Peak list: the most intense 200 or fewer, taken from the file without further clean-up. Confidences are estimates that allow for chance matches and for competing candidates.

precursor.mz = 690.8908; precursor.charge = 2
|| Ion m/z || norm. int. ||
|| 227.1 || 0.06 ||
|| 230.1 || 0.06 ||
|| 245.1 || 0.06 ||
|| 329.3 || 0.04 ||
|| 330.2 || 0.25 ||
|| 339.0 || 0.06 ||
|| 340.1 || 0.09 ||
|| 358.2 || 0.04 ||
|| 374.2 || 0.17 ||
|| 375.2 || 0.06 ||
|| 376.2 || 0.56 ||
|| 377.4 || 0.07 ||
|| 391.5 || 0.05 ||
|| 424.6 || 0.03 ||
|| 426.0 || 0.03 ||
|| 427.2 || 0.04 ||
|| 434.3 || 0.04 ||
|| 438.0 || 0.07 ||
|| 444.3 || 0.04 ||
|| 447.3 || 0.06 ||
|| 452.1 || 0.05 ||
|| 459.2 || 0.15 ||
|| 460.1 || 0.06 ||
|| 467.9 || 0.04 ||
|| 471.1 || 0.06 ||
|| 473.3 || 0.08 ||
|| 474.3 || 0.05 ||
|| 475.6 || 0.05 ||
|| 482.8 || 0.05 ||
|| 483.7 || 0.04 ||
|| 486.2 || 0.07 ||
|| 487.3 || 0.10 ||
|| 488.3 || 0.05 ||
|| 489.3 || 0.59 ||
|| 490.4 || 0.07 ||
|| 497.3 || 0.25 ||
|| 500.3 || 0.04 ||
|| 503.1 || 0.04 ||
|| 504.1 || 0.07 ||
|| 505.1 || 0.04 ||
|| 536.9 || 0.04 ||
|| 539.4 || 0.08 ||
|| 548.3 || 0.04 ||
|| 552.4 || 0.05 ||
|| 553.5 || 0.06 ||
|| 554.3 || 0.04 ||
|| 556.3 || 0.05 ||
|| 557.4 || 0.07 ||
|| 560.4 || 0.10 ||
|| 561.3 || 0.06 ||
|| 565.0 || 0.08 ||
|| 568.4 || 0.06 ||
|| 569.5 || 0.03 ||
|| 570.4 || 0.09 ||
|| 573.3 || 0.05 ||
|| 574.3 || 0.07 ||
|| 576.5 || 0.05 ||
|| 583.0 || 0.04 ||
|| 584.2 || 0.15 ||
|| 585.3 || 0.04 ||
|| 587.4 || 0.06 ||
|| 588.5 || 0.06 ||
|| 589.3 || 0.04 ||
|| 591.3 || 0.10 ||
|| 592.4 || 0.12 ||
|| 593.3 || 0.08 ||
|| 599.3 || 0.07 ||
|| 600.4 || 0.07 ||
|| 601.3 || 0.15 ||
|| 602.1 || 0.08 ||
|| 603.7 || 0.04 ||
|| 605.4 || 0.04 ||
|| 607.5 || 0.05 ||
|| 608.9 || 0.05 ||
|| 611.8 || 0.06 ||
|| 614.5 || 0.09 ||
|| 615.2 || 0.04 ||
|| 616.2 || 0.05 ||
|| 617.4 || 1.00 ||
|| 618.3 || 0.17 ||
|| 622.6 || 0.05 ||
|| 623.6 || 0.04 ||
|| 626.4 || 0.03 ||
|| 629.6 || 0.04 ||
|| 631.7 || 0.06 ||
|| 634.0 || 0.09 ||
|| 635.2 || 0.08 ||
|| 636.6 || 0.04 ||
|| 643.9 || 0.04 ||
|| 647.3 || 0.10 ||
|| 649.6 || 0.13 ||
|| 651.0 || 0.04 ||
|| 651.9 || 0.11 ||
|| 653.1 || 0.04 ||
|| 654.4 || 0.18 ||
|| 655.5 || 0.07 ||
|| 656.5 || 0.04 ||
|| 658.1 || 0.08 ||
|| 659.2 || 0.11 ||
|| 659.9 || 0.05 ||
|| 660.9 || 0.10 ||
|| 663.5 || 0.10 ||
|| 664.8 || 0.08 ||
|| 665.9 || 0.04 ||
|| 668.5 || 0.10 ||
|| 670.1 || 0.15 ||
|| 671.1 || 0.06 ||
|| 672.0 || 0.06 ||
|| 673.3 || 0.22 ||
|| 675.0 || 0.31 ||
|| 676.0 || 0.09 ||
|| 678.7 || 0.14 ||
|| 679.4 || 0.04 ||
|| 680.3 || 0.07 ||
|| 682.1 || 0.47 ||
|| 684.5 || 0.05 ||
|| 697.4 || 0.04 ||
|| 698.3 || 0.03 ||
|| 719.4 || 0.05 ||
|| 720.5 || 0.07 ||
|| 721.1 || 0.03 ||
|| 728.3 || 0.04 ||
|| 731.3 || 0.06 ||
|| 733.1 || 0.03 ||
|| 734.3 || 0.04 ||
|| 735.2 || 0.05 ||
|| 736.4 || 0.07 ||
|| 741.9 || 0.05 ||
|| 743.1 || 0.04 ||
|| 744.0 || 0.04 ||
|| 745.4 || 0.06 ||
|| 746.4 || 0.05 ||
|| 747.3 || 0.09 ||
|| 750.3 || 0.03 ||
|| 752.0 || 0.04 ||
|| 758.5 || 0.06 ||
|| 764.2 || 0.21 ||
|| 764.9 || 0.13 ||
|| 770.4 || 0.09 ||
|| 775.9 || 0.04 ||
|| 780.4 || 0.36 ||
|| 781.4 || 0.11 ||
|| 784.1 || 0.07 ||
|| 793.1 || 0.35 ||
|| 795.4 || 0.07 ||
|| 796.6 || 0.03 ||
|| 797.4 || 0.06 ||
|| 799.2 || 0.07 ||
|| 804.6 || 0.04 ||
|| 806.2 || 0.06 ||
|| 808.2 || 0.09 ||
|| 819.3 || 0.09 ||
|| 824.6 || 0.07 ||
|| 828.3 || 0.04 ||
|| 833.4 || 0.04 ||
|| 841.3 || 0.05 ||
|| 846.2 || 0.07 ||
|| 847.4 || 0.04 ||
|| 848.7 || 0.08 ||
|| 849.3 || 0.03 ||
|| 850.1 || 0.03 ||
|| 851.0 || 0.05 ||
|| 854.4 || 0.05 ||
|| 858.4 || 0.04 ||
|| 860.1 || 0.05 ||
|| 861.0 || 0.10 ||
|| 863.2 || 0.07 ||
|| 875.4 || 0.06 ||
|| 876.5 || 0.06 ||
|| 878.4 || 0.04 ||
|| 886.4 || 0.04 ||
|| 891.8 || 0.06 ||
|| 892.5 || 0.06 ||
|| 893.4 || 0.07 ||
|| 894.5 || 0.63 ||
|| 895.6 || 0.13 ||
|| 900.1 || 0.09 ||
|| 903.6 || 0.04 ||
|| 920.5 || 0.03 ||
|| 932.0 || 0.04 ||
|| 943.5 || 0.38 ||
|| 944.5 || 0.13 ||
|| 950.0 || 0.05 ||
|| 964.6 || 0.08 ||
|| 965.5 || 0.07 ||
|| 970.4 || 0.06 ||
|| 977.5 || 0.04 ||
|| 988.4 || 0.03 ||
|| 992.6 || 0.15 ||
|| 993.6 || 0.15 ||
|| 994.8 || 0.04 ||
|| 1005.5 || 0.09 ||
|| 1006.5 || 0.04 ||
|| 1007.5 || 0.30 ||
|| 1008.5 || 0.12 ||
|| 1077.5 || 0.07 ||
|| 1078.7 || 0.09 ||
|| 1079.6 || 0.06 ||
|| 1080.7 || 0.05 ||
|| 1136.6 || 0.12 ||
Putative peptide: FPELNYQLK(+229.16) (firm, 99%)
Molecular formula: C63[13C]4H102N13[15N]O17; Calculated monoisotopic mass: 1379.7652 Da; Bonds covered: 7 of 8; Species: Homo sapiens; Order not fixed by the main ion series: F1-P2
Interpreted peaks: 376.2 = y_1, 489.3 = y_2, 617.4 = y_3, 780.4 = y_4, 894.5 = y_5, 1007.5 = y_6, 1136.6 = y_7, 245.1 = b_2, 374.2 = b_3, 487.3 = b_4, 601.3 = b_5, 892.5 = b_7, 1005.5 = b_8, 227.1 = b_2-H2O, 584.2 = b_5-NH3, 747.3 = b_6-NH3, 875.4 = b_7-NH3, 682.1 = precursor-H2O++, 375.2 = b_3 isotope, 377.4 = y_1 isotope, 490.4 = y_2 isotope, 585.3 = b_5-NH3 isotope, 618.3 = y_3 isotope, 781.4 = y_4 isotope, 895.6 = y_5 isotope, 1006.5 = b_8 isotope, 1008.5 = y_6 isotope

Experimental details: Sample from Homo sapiens. Sample conditions: strain: SH-SY5Y; material: cell lysate; extract: streptavidin enrichment of probe-labelled proteins. Proteins were proteolysed with trypsin. Note that the data were acquired on Orbitrap Fusion Lumos with CID fragmentation. Low-resolution MS/MS; allow 0.5 m/z on fragment masses.